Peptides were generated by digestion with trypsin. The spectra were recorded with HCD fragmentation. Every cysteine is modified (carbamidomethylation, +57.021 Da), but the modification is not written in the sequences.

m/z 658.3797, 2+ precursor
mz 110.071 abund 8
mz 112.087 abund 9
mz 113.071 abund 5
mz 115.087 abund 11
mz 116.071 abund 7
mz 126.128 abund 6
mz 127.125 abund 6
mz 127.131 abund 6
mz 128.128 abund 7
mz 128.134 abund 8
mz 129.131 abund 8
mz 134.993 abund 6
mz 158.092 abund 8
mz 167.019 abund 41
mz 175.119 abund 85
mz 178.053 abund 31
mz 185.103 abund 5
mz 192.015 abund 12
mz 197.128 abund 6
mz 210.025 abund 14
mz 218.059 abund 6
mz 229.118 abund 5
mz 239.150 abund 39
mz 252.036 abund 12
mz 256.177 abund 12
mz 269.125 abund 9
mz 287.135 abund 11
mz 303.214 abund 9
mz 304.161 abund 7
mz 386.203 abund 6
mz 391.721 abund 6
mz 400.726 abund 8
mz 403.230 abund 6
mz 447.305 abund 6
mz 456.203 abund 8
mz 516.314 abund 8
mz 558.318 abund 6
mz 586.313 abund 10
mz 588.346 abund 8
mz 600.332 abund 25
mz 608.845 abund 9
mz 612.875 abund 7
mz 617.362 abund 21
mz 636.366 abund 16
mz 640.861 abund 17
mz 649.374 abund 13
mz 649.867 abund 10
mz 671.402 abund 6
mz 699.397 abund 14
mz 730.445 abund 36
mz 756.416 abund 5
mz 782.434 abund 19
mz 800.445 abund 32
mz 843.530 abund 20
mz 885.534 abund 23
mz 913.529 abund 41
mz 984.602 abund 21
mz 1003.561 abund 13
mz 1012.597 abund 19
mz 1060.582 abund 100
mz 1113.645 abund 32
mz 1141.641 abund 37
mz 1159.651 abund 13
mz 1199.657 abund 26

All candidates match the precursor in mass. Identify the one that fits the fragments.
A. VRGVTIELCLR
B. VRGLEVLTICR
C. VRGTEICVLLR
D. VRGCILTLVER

Selected: D, VRGCILTLVER. The matched b and y ions number 6 for A, 6 for B, 6 for C and 18 for D.

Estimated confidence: 0.99
Explained peaks:
y9+	1060.582
y1+	175.119
b8+	913.529
b2-NH3+	239.150
b10+	1141.641
y6+	730.445
a10+	1113.645
b7+	800.445
y10-NH3+	1199.657
y5-NH3+	600.332
a8+	885.534
y5+	617.362
a9+	984.602
y7+	843.530
b7-H2O+	782.434
b9+	1012.597
b6+	699.397
y8+	1003.561
p-H2O++	649.374
b2+	256.177
y2-NH3+	287.135
b5+	586.313
p-NH3++	649.867
imm. R-NH3	112.087
y10++	608.845
b7++	400.726
y1-NH3+	158.092
b4-NH3+	456.203
y4+	516.314
y2+	304.161
y3+	403.230
y3-NH3+	386.203
a6+	671.402
a5+	558.318
int(GC)	218.059
b7-H2O++	391.721
int(VE)	229.118